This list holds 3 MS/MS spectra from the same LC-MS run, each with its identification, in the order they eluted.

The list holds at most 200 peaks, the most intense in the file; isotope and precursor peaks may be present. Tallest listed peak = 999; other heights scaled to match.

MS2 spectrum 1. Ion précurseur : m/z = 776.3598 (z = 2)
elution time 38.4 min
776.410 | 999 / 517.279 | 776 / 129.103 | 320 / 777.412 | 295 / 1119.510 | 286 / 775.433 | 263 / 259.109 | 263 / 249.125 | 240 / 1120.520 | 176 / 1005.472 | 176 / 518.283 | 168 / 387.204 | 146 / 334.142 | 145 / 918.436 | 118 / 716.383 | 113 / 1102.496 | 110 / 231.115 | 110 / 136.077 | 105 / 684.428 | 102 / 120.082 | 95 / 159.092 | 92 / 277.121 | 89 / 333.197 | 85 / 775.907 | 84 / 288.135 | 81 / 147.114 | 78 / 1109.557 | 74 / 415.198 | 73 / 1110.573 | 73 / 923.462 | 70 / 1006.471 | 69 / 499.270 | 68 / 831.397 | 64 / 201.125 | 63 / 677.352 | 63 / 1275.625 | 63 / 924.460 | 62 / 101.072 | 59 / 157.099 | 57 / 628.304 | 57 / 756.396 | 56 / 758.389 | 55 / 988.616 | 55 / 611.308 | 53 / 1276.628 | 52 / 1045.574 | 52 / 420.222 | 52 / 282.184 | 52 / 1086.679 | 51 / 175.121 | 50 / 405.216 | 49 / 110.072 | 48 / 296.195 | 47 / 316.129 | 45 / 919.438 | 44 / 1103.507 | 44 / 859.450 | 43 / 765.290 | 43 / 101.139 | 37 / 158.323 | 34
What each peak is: 147.114 y1 +K, 333.197 y2 +W, 420.222 y3 +S, 517.279 y4 +P, 716.383 y6 +AQ, 831.397 y7 +D, 918.436 y8 +S, 1005.472 y9 +S, 1119.510 y10 +N, 1275.625 y12 +GV, 277.121 b2 +EF, 334.142 b3 +G, 129.103 y1-H2O, 499.270 y4-H2O, 628.304 y5-NH3, 1102.496 y10-NH3, 259.109 b2-H2O, 316.129 b3-H2O, 415.198 b4-H2O, 249.125 a2, 157.099 internal GV, 101.072 Q immonium, 120.082 F immonium, 159.092 W immonium, 518.283 y4 iso1, 919.438 y8 iso1, 1006.471 y9 iso1, 1103.507 y10-NH3 iso1, 1120.520 y10 iso1, 1276.628 y12 iso1
Putative IDs:
  EFGVNSSDAQPSWK (0.99)
Formula: C68H98N18O24; Explained intensity: 55%; Backbone bonds with an ion: 11 of 13; Neutral mass: 1550.705 Da

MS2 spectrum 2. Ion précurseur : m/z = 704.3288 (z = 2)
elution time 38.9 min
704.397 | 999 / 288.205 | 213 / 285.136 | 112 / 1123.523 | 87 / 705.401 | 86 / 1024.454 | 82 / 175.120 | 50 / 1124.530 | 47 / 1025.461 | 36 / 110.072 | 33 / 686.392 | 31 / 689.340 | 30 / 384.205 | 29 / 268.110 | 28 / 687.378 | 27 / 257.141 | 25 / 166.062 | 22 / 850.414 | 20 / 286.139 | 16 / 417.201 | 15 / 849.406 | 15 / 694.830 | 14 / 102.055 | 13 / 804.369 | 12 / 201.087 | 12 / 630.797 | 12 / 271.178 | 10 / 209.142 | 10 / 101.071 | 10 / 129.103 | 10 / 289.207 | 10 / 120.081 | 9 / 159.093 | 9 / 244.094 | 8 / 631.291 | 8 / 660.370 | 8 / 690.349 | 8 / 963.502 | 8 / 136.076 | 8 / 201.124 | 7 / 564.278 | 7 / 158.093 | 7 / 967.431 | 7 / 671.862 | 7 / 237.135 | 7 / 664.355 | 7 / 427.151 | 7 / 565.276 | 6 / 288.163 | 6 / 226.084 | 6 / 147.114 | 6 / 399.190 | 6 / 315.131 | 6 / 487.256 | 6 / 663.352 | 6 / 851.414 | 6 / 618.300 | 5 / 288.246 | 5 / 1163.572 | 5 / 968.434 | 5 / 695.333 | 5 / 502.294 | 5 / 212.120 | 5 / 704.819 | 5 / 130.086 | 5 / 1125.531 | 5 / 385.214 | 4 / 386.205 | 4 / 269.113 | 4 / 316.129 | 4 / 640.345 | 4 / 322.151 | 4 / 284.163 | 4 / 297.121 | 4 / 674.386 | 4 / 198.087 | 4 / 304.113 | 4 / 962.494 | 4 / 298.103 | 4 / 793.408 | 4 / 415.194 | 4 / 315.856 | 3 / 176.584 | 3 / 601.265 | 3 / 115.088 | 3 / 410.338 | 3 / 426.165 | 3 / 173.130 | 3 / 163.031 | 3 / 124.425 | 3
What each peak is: 175.120 y1 +R, 618.300 y4 +WQE, 689.340 y5 +A, 804.369 y6 +D, 967.431 y7 +Y, 1024.454 y8 +G, 1123.523 y9 +V, 630.797 y10 2+ +H, 285.136 b2 +FH, 384.205 b3 +V, 158.093 y1-NH3, 415.194 y3-NH3, 257.141 a2, 209.142 internal HV-CO, 237.135 internal HV, 101.071 Q immonium, 102.055 E immonium, 110.072 H immonium, 120.081 F immonium, 136.076 Y immonium, 159.093 W immonium, 286.139 b2 iso1, 690.349 y5 iso1, 968.434 y7 iso1, 1025.461 y8 iso1, 1124.530 y9 iso1, 1125.531 y9 iso2
Putative IDs:
  FHVGYDAWQER (0.99)
Formula: C65H86N18O18; Explained intensity: 28%; Backbone bonds with an ion: 8 of 10; Neutral mass: 1406.643 Da
Likely co-fragmented peptide: QDAELGEVSGSWK, charge 2, m/z 703.34; its peaks: 147.114 y1, 244.094 b2, 315.131 b3, 564.278 y5, 663.352 y6, 962.494 y9

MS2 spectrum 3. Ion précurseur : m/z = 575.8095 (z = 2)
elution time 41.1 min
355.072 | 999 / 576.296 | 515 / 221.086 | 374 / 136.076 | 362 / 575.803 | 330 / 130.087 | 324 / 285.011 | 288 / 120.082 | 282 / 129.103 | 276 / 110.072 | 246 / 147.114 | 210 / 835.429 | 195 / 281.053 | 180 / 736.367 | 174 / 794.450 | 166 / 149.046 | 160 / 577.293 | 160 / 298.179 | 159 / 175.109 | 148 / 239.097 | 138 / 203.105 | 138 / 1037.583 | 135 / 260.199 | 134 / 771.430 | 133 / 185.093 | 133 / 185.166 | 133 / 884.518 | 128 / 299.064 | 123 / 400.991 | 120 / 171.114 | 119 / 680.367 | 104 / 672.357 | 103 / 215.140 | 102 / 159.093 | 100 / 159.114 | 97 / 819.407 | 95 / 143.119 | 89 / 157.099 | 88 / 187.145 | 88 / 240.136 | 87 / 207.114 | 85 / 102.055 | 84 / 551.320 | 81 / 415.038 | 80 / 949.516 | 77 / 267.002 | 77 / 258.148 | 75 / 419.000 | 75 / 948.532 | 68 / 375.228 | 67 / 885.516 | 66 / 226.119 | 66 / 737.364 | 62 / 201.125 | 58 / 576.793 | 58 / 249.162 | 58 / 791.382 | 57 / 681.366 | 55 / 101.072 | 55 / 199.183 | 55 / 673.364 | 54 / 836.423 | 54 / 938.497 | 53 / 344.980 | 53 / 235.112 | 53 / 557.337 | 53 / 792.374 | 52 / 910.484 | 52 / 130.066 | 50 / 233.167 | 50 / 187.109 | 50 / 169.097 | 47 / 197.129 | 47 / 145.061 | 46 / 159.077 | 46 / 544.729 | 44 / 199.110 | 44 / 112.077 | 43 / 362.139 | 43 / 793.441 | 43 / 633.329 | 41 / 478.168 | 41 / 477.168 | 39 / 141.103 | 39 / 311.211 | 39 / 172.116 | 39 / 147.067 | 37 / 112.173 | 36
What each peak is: 147.114 y1 +K, 260.199 y2 +L, 375.228 y3 +D, 736.367 y6 +DM(ox)V, 835.429 y7 +V, 203.105 b2 +TT, 129.103 y1-H2O, 130.087 y1-NH3, 557.337 y5-CH4SO, 771.430 y7-CH4SO, 884.518 y8-CH4SO, 185.093 b2-H2O, 298.179 b3-H2O, 175.109 a2, 737.364 y6 iso1, 885.516 y8-CH4SO iso1
Putative IDs:
  TTLVDM(ox)VDLK (0.99)
Formula: C49H87N11O18S; Explained intensity: 23%; Backbone bonds with an ion: 6 of 9; Neutral mass: 1149.604 Da

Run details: The sample under study is from Saccharomyces cerevisiae. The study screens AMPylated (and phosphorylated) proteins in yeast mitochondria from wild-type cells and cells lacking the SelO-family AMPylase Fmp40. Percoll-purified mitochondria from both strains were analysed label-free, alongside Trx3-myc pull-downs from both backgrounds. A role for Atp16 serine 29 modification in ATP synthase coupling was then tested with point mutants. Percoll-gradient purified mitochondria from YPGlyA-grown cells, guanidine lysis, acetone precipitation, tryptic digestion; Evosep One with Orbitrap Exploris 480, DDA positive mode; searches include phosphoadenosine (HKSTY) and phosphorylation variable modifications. Experimental condition: material: mitochondria; genotype: fmp40 deletion; method: Orbitrap Exploris 480, DDA positive mode. The enzyme used for digestion was trypsin. The method of fragmentation was HCD.